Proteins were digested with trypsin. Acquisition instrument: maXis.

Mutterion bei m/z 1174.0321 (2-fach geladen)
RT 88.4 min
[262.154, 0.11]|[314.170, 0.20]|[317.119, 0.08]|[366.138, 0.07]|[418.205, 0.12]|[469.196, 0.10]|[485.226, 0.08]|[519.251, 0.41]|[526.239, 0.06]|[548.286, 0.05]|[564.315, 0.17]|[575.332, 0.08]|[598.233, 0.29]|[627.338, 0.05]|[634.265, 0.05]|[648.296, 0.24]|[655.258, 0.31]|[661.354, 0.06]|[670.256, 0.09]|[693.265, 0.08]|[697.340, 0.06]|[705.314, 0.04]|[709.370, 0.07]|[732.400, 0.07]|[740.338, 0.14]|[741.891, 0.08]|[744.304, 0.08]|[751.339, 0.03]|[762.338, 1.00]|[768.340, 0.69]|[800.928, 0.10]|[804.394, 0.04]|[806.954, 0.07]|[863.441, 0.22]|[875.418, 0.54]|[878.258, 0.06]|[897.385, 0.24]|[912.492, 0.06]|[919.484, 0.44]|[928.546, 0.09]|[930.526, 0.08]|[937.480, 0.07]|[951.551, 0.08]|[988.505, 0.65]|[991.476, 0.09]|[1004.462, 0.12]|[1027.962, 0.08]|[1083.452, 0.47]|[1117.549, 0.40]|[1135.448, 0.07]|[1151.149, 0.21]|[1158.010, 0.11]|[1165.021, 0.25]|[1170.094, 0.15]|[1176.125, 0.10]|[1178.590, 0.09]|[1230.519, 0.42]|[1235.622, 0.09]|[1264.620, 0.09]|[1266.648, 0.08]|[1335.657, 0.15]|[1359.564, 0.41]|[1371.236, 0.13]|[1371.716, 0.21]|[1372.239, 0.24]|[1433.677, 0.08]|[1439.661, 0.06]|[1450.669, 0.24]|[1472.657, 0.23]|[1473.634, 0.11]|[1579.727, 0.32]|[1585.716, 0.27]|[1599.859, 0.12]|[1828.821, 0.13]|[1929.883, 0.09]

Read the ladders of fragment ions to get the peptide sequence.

The precursor appears at m/z 1174.0321 with charge 2+; its neutral mass is 2346.050 Da.

y series, C-terminal end first, starting from the mass of water plus a proton (19.018):
y? 418.205: +399.187 = an open gap
y? 519.251: +101.046 = T
y? 648.296: +129.045 = E
y? 762.338: +114.042 = N
y? 875.418: +113.080 = L/I
y? 988.505: +113.087 = L/I
y? 1117.549: +129.044 = E
y? 1264.620: +147.071 = F
y? 1335.657: +71.037 = A
y? 1450.669: +115.012 = D
y? 1579.727: +129.058 = E
Delta mass, final y ion to intact peptide (MH+): 767.33 = an open gap

b ions in order from the N-terminus, measured from a proton (1.007):
b? 469.196: +468.189 = an open gap
b? 598.233: +129.037 = E
b? 655.258: +57.025 = G
b? 768.340: +113.082 = L/I
b? 897.385: +129.045 = E
b? 1083.452: +186.067 = a gap, perhaps W, or A + D, or E + G
b? 1230.519: +147.067 = F
b? 1359.564: +129.045 = E
b? 1472.657: +113.093 = L/I
b? 1828.821: +356.164 = an open gap
b? 1929.883: +101.062 = T
MH+ - H2O - last b ion: 399.16 = an open gap

So far the sequence reads (468.189 Da)EGLEDAFELLNET(399.187 Da), with masses in place of the unread parts. Leu and Ile weigh the same, so both are written L.

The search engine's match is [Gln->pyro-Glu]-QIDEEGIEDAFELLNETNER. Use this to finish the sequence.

The gap of 468.189 is [Gln->pyro-Glu]-QIDE, calculated 468.186.
The gap of 399.187 is NER, calculated 399.187.
Peptide mass: 2346.050 Da (calculated).

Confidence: almost certain, 99%
Fragment ions:
- y3, 418.205
- b4, 469.196
- y4, 519.251
- b5, 598.233
- y5, 648.296
- b6, 655.258
- y6, 762.338
- b7, 768.340
- y7, 875.418
- b8, 897.385
- y8, 988.505
- y17(2+), 1004.462
- b10, 1083.452
- y9, 1117.549
- parent-H2O(2+), 1165.021
- b11, 1230.519
- y10, 1264.620
- y11, 1335.657
- b12, 1359.564
- y12-NH3, 1433.677
- y12, 1450.669
- b13, 1472.657
- y13, 1579.727
- b14, 1585.716
- b16, 1828.821
- b17, 1929.883